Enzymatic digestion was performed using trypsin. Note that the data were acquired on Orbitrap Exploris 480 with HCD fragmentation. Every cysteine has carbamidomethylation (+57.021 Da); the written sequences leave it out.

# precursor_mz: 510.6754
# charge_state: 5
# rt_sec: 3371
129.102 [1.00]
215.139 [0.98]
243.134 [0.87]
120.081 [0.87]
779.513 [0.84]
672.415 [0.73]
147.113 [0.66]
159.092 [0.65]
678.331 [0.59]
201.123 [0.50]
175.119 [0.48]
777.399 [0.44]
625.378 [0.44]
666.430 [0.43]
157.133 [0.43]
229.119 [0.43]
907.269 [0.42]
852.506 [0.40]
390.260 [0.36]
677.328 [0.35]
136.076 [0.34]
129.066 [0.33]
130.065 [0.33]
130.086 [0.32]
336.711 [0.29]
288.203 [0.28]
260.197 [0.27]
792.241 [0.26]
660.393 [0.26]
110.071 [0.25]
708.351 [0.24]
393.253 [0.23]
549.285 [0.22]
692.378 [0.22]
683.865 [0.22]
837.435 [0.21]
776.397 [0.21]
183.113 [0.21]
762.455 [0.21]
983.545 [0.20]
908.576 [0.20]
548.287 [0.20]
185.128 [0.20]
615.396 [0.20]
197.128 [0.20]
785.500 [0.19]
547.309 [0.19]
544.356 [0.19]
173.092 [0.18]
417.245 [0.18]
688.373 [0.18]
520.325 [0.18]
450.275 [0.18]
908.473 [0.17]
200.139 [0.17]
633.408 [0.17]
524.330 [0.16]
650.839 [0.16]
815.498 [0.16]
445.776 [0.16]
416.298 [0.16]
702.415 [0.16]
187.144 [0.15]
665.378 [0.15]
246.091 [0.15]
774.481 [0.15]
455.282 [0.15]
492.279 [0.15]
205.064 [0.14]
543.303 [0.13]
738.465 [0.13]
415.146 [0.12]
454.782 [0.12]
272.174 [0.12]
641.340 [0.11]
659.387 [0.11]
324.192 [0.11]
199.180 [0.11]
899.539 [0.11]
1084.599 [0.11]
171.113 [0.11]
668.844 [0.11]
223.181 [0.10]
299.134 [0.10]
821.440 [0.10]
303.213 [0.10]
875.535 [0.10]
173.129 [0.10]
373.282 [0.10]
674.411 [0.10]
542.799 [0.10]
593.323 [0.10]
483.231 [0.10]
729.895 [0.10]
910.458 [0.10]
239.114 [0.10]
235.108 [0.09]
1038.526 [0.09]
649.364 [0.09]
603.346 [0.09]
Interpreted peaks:
  129.07 b2
  159.09 Imm-W
  175.12 y1
  200.14 y3-NH3^2
  303.21 y2
  336.71 y6^2
  393.25 y7^2
  416.30 y3
  450.28 y8^2
  544.36 y4
  615.40 y5
  672.42 y6
  683.87 y12-NH3^2
  692.38 y12^2
  785.50 y7
  899.54 y8
Peptide candidates:
1. GANWREPNLKPSNWNLGAQLKR: 99%
Monoisotopic mass: 2548.3411 Da
Error: -0.2 ppm
Intensity explained: 18%
Bonds covered: 10 of 21
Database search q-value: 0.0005
Stretches of unproven order: G1-A2, N3-K10, P11-W14
Probably co-isolated: LELGHVLIK, charge 2, m/z 511.32; its peaks: y1 147.11, b2 243.13, y2 260.20, y3 373.28, b6 649.36, y6 666.43, b7 762.46, y7 779.51, b8 875.54